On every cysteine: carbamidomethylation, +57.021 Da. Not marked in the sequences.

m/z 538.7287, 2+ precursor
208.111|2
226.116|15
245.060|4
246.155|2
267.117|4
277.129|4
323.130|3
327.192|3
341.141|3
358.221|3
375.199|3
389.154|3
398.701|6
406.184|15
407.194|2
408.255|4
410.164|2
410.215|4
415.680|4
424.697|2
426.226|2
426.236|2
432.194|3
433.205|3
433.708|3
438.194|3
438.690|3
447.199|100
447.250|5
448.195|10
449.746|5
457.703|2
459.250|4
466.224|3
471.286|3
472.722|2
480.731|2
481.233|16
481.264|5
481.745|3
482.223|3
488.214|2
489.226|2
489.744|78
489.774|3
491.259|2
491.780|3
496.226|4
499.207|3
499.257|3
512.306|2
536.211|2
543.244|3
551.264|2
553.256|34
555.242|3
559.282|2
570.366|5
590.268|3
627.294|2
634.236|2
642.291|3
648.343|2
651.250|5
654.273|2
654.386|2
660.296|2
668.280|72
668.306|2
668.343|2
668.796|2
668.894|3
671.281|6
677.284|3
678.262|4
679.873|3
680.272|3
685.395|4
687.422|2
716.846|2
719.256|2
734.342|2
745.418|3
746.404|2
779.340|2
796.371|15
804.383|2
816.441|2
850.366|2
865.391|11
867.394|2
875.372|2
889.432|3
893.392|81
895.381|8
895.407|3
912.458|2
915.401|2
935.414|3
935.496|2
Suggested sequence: LS(ph)KDFCAR (0.99)
Theoretical neutral mass: 1075.4522 Da
Error: -8.7 ppm
Explained intensity: 36%
Backbone bonds with an ion: 5 of 7
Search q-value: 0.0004
From protein: NADH dehydrogenase [ubiquinone] 1 alpha subcomplex assembly factor 8 (NDUFAF8, A1L188)
Protein positions: 46-53
Protein's organism: Homo sapiens
Neutral mass: 1075.443 Da
Order not fixed by the main ion series: L1-S2, A7-R8
Assigned peaks: 489.744 -> parent-H3PO4++, 668.280 -> y5, 553.256 -> y4, 406.184 -> y3, 796.371 -> y6, 865.391 -> y7-H3PO4, 671.281 -> b5, 651.250 -> y5-NH3, 277.129 -> y4++, 433.708 -> y7-H3PO4++ iso1, 389.154 -> y3-NH3, 433.205 -> y7-H3PO4++, 779.340 -> y6-NH3, 426.236 -> b4-H3PO4, 246.155 -> y2, 804.383 -> b7-H3PO4

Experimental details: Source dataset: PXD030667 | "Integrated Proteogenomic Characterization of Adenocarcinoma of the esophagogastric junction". Derived from Homo sapiens. Cleavage enzyme: trypsin. Which instrument? autoflex.